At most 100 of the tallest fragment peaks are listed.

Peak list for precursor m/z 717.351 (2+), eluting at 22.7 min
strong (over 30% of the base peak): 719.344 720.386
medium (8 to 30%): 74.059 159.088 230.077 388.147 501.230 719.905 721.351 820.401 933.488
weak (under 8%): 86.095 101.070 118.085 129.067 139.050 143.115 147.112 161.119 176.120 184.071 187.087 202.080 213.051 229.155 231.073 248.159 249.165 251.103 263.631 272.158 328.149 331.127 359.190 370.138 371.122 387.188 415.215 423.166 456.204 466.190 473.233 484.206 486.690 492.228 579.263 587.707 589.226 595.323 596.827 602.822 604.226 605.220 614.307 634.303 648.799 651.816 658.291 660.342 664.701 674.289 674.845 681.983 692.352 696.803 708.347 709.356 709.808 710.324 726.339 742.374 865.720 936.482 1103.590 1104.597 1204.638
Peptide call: NDTGILQLSDETK
How sure: 90%
Not ruled out: -
Modified residues: none | Elemental formula: C59H100N16O25 | Explained intensity: 36% | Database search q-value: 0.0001 | Protein: FlgO domain-containing protein (MEALZ_2474, G4SWE1) | Position in protein: 108-120
Peaks accounted for:
- 74.059: imm. T
- 86.095: imm. L/I
- 101.070: imm. Q
- 147.112: y1
- 202.080: a2
- 213.051: b2-NH3
- 230.077: b2
- 248.159: y2
- 272.158: internal-TGI
- 331.127: b3
- 359.190: y3-H2O
- 370.138: b4-H2O
- 371.122: b4-NH3
- 387.188: internal-DTGI
- 388.147: b4
- 473.233: a5
- 484.206: b5-NH3
- 492.228: y4
- 501.230: b5
- 579.263: y5
- 602.822: y11^2
- 614.307: b6
- 651.816: y12-NH3^2
- 660.342: y12^2
- 692.352: y6
- 708.347: p-H2O^2
- 742.374: b7
- 820.401: y7
- 933.488: y8
- 1103.590: y10
- 1104.597: y10 iso1
- 1204.638: y11

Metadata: The sample under study is from Methylotuvimicrobium alcaliphilum 20Z. Sample details: material: cells; medium: Pi medium with methane. The digesting enzyme was trypsin. The peptides were measured on 6550 iFunnel Q-TOF LC/MS.